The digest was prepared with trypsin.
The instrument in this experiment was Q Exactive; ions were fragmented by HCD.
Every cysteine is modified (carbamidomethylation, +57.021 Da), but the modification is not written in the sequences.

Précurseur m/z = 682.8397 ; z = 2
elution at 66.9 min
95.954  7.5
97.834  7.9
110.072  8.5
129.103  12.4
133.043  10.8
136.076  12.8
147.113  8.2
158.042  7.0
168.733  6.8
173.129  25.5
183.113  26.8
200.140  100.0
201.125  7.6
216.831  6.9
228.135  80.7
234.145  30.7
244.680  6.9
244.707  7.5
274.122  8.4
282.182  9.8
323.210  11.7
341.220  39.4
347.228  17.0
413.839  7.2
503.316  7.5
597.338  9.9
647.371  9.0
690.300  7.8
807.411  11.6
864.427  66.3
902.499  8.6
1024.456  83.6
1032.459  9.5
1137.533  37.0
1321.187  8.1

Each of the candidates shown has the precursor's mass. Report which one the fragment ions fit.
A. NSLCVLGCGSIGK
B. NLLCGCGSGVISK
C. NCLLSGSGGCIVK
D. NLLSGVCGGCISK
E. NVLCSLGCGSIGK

B, sequence NLLCGCGSGVISK.

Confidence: 99%
Ions assigned: 147.113 y1 | 234.145 y2 | 347.228 y3 | 503.316 y5 | 647.371 y7 | 807.411 y8 | 864.427 y9 | 1024.456 y10 | 1137.533 y11 | 228.135 b2 | 341.220 b3 | 129.103 y1-H2O | 323.210 b3-H2O | 200.140 a2 | 173.129 int(IS-CO) | 183.113 int(IS-H2O) | 201.125 int(IS) | 274.122 int(LC) | 133.043 imm(C(cam))